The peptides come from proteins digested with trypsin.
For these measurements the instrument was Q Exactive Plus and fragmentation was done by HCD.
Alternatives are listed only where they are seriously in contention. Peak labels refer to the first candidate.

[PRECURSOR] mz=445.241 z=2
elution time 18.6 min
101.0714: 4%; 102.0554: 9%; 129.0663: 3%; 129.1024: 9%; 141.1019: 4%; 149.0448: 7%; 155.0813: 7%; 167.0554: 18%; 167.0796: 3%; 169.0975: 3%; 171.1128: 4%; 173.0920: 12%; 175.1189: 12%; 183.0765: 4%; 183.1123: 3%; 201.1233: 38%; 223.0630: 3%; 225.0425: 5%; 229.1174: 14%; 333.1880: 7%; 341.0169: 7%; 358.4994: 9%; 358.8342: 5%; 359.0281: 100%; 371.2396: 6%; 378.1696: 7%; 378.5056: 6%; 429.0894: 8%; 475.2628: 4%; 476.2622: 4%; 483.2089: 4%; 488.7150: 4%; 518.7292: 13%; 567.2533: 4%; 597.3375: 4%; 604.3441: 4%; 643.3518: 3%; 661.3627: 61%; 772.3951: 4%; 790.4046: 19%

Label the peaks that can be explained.
102.0554 immonium E; 175.1189 y1; 201.1233 a2; 229.1174 b2; 333.1880 y3; 604.3441 y6; 643.3518 y7-18; 661.3627 y7; 772.3951 y8-18; 790.4046 y8

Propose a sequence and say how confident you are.
VEGGTLSAR
Estimated probability: 0.99

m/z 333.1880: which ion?
At m/z 333.1880 the ion is y3, which denotes the last 3 residues (SAR), charge 1+.

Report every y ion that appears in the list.
y1, y3, y6, y7 and y8.